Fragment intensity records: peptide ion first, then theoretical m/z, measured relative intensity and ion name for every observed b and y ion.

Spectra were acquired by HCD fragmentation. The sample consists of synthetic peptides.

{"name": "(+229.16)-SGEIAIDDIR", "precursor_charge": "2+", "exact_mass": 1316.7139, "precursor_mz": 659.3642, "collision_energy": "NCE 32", "mz_values": [175.119, 288.203, 317.202, 374.224, 403.230, 503.266, 518.257, 616.350, 687.387, 702.378, 800.472, 815.462, 915.498, 1001.526, 1030.525, 1143.609], "intensity_values": [160, 1000, 40, 10, 110, 100, 10, 100, 130, 20, 60, 30, 150, 30, 640, 40], "annotation": ["y1", "y2", "b1", "b2", "y3", "b3", "y4", "b4", "b5", "y6", "b6", "y7", "b7", "y9", "b8", "b9"]}

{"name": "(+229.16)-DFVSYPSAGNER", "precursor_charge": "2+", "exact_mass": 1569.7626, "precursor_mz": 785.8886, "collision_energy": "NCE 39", "mz_values": [175.119, 304.162, 345.197, 365.678, 418.204, 475.226, 492.266, 546.263, 591.334, 633.295, 678.366, 730.348, 841.429, 893.411, 938.482, 980.443, 1025.514, 1079.512, 1096.551, 1153.573, 1226.580, 1267.616, 1396.658], "intensity_values": [540, 70, 1000, 10, 30, 80, 650, 90, 440, 50, 630, 520, 350, 150, 20, 400, 60, 170, 30, 30, 410, 20, 70], "annotation": ["y1", "y2", "b1", "y7++", "y3", "y4", "b2", "y5", "b3", "y6", "b4", "y7", "b5", "y8", "b6", "y9", "b7", "y10", "b8", "b9", "y11", "b10", "b11"]}

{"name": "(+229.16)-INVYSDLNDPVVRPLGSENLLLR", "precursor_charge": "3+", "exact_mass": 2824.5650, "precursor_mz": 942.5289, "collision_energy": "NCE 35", "mz_values": [175.119, 288.203, 343.254, 457.297, 556.366, 628.414, 719.429, 781.972, 806.461, 857.970, 901.510, 921.488, 953.049, 1014.594, 1034.572, 1054.079, 1099.586, 1111.647, 1135.611, 1148.615, 1156.608, 1185.145, 1213.150, 1242.166, 1263.642, 1269.692, 1326.234, 1562.938], "intensity_values": [110, 10, 70, 100, 90, 30, 60, 1000, 30, 20, 20, 130, 80, 10, 30, 10, 20, 170, 30, 30, 30, 10, 20, 30, 280, 20, 10, 10], "annotation": ["y1", "y2", "b1", "b2", "b3", "y5", "b4", "y14++", "b5", "b13++", "y8", "b6", "y17++", "y9", "b7", "y19++", "b18++", "y10", "y20++", "b8", "b19++", "y21++", "b20++", "y22++", "b9", "b21++", "b22++", "y14"]}

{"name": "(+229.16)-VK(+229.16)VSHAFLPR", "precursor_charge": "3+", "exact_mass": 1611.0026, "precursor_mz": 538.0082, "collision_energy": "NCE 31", "mz_values": [175.119, 272.172, 329.239, 343.752, 370.714, 385.256, 393.286, 414.230, 436.802, 505.332, 540.850, 603.361, 614.384, 642.393, 670.926, 719.453, 740.420, 827.452, 872.597, 926.521], "intensity_values": [710, 290, 140, 260, 120, 70, 390, 50, 470, 630, 760, 360, 880, 510, 1000, 190, 290, 270, 50, 150], "annotation": ["y1", "y2", "b1", "b2++", "y6++", "y3", "b3++", "y7++", "b4++", "b5++", "b6++", "y5", "b7++", "y9++", "b8++", "b9++", "y6", "y7", "b4", "y8"]}

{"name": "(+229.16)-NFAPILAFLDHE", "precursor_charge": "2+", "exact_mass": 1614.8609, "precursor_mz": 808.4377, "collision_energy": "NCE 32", "mz_values": [285.119, 344.213, 366.172, 400.146, 491.282, 513.230, 562.319, 660.299, 731.336, 734.911, 772.456, 885.540, 956.577, 1103.645, 1216.729, 1331.756], "intensity_values": [594, 83, 62, 1000, 250, 333, 781, 219, 104, 344, 625, 635, 865, 729, 521, 198], "annotation": ["y2", "b1", "y6++", "y3", "b2", "y4", "b3", "y5", "y6", "b11++", "b5", "b6", "b7", "b8", "b9", "b10"]}

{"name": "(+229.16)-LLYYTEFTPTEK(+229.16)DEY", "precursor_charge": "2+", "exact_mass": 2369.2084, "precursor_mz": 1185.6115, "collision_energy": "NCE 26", "mz_values": [343.254, 456.338, 619.402, 782.465, 783.409, 883.513, 912.451, 973.040, 1012.555, 1030.553, 1095.075, 1110.552, 1159.624, 1211.599, 1260.671, 1358.668, 1487.710, 1587.814, 1588.758, 1751.821], "intensity_values": [684, 1000, 937, 747, 329, 354, 63, 291, 532, 962, 532, 899, 481, 405, 532, 203, 63, 38, 101, 38], "annotation": ["b1", "b2", "b3", "b4", "y4", "b5", "y5", "b12++", "b6", "b13++", "b14++", "y7", "b7", "y8", "b8", "y9", "y10", "b11", "y11", "y12"]}

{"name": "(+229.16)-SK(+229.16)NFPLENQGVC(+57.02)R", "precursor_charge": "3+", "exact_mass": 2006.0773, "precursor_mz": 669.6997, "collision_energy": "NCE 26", "mz_values": [175.119, 317.202, 335.150, 337.734, 367.174, 394.755, 468.289, 491.239, 516.816, 536.764, 573.358, 610.298, 619.298, 637.879, 694.901, 733.341, 758.930, 787.441, 788.503, 836.975, 845.948, 862.384, 916.990, 935.571, 975.468, 1072.520], "intensity_values": [120, 20, 30, 80, 10, 180, 1000, 70, 60, 130, 250, 30, 40, 350, 100, 130, 100, 100, 20, 90, 30, 70, 60, 30, 40, 200], "annotation": ["y1", "b1", "y2", "b2++", "y6++", "b3++", "b4++", "y4", "b5++", "y9++", "b6++", "y10++", "y5", "b7++", "b8++", "y6", "b9++", "b10++", "b3", "b11++", "y12++", "y7", "b12++", "b4", "y8", "y9"]}